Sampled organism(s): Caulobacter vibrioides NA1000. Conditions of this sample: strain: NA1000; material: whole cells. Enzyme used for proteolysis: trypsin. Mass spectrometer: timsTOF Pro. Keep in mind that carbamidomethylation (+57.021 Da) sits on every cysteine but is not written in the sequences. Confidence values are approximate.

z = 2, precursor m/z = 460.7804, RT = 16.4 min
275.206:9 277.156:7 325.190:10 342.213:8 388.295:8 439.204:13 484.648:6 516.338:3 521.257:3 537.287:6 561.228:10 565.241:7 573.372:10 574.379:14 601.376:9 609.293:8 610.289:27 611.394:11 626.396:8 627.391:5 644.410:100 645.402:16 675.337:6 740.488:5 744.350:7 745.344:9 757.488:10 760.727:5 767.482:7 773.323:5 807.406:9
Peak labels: y(6) 644.410; y(5) 573.372; y(7) 757.488; y(2) 275.206; y(3) 388.295; b(2) 277.156; y(6)-17 627.391
Possible identities:
1. YLAGQIKK [0.99]
Mods: none | Molecular formula: C43H73N11O11 | Backbone bonds with an ion: 5 of 7 | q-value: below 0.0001 | Taxon: Caulobacter vibrioides | Neutral mass: 919.546 Da